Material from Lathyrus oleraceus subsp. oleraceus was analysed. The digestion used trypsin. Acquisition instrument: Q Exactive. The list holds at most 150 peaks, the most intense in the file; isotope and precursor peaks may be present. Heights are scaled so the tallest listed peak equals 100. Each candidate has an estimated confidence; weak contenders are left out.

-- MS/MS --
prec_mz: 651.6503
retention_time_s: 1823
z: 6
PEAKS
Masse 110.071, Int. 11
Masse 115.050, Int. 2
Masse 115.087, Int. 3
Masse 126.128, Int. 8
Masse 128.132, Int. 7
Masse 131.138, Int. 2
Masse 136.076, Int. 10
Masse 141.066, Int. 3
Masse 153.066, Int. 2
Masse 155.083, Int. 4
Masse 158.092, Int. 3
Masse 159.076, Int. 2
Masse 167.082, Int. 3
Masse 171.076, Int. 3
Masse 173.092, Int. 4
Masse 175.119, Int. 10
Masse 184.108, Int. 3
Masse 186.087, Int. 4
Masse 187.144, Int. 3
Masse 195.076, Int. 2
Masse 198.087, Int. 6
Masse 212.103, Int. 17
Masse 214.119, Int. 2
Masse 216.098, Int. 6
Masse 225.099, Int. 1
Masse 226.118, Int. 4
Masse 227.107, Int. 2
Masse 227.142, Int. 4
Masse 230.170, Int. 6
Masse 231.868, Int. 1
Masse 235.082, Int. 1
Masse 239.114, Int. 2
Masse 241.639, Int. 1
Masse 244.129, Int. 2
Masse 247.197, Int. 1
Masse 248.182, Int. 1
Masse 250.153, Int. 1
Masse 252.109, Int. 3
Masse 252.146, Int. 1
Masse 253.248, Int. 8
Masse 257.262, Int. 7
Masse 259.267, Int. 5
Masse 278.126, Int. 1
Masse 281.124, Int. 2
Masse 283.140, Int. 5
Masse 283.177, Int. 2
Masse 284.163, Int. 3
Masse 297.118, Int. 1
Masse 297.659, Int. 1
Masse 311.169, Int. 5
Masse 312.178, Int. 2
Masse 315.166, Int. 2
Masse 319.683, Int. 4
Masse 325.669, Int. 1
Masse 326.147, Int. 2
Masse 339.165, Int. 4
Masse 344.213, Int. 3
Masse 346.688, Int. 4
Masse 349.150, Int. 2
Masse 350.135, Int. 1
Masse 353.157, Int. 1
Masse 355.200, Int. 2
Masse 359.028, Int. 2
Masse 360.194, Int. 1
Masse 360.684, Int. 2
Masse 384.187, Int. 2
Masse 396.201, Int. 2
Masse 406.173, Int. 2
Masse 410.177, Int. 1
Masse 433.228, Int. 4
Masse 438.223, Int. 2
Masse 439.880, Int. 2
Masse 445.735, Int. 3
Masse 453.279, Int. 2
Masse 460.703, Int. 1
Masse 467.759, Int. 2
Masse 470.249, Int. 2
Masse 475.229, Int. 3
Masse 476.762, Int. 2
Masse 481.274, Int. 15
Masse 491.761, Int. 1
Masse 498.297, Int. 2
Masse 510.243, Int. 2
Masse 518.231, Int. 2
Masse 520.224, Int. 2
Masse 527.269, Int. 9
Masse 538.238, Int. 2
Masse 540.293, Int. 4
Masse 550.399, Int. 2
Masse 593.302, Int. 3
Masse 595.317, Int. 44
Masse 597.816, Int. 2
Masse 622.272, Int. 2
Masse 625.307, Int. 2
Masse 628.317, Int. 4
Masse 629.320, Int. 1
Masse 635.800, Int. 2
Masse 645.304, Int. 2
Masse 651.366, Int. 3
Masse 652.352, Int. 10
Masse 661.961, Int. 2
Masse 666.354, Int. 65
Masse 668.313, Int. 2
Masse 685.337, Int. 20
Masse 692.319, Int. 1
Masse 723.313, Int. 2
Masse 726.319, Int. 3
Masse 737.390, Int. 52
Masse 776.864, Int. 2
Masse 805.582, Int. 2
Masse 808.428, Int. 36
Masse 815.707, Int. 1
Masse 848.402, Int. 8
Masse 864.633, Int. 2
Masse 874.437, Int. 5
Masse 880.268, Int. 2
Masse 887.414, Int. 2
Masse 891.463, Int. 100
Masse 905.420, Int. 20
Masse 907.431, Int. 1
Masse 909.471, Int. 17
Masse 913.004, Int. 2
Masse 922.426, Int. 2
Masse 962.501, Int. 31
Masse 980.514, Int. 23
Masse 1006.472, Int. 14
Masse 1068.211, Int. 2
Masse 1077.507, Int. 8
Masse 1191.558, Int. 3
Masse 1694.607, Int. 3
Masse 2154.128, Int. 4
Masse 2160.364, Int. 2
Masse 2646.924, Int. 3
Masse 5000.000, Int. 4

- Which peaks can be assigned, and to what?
  imm(H)	110.071
int GG	115.050
tag reporter	126.128
tag reporter	128.132
tag reporter	131.138
imm(Y)	136.076
int TG-H2O	141.066
int AT-H2O	155.083
y1-NH3	158.092
int TG	159.076
int AT	173.092
y1	175.119
int NP-CO	184.108
int NA	186.087
int NT-H2O	198.087
int NP	212.103
int VN	214.119
int NT	216.098
int AAT-H2O	226.118
whole tag	230.170
int HT	239.114
int AAT	244.129
int HN	252.109
int PNA	283.140
y2	312.178
int VNT	315.166
int NPN	326.147
b1	344.213
int NHT	353.157
b5-H2O++	360.194
b5-NH3++	360.684
int PNAT	384.187
y3-NH3	396.201
a2	453.279
y4	470.249
b2	481.274
y5-NH3	510.243
y5	527.269
b9++	540.293
b3	595.317
y6	628.317
y6 M+1	629.320
y13-H2O++	635.800
b4	666.354
y7-NH3	668.313
y7	685.337
b5	737.390
b6	808.428
y8	848.402
y9-H2O	887.414
b7-H2O	891.463
y9	905.420
b7	909.471
b8-H2O	962.501
b8	980.514
y10	1006.472
y11	1077.507
y12	1191.558

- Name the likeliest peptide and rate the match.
  [TMT6plex]-NHNAAATAVNTLGQGQNHTTGTGGNPNATGYGTGGTHR
Confidence: confident, 99%
Next best: n/a